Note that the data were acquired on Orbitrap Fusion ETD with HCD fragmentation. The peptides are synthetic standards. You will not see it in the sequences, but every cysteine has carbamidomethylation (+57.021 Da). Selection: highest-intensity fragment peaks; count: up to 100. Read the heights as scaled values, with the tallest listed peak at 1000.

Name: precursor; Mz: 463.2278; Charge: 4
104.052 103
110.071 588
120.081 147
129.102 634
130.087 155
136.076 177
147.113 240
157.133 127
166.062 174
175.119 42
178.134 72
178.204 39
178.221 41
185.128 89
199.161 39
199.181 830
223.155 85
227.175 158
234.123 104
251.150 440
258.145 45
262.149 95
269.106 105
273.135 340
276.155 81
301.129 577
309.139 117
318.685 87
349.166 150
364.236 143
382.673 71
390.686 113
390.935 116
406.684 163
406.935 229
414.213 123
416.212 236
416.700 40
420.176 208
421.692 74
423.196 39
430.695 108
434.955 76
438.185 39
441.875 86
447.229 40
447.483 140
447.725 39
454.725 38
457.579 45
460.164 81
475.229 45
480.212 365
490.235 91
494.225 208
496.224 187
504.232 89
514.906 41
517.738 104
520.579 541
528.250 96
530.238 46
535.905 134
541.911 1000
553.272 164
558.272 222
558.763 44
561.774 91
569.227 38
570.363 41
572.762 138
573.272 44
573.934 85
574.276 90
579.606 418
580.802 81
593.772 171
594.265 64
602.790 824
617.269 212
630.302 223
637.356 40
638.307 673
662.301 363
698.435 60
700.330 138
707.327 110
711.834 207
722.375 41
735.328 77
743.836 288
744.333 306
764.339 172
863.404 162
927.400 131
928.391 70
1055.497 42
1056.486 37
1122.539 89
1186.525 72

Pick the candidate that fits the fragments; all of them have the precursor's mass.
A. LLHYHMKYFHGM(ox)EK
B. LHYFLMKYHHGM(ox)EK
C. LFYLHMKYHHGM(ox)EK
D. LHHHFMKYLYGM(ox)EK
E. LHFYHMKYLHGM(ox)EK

A, LLHYHMKYFHGM(ox)EK. Looking at matched b and y ions, we get 20 for A, 11 for B, 9 for C, 7 for D and 10 for E.

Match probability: 99%
Fragment annotation: 104.052 -> immonium M, 110.071 -> immonium H, 120.081 -> immonium F, 129.102 -> y1-H2O, 130.087 -> y1-NH3, 136.076 -> immonium Y, 147.113 -> y1, 199.181 -> a2, 227.175 -> b2, 258.145 -> y2-H2O, 276.155 -> y2, 309.139 -> y5 2+, 364.236 -> b3, 382.673 -> y6 2+, 406.684 -> y12 4+, 406.935 -> y12 4+ 13C, 414.213 -> LHY internal, 416.212 -> y4-CH4SO, 434.955 -> y13 4+, 438.185 -> HYH internal, 441.875 -> y10 3+, 447.229 -> precursor-CH4SO 4+, 480.212 -> y4, 496.224 -> y11 3+, 528.250 -> y8 2+, 541.911 -> y12 3+, 553.272 -> y5-CH4SO, 561.774 -> y9-CH4SO 2+, 569.227 -> HYHM internal, 579.606 -> y13 3+, 593.772 -> y9 2+, 594.265 -> y9 2+ 13C, 617.269 -> y5, 630.302 -> y10-CH4SO 2+, 662.301 -> y10 2+, 711.834 -> y11-CH4SO 2+, 743.836 -> y11 2+, 744.333 -> y11 2+ 13C, 764.339 -> y6, 863.404 -> y7-CH4SO, 927.400 -> y7, 928.391 -> y7 13C, 1055.497 -> y8, 1056.486 -> y8 13C, 1122.539 -> y9-CH4SO, 1186.525 -> y9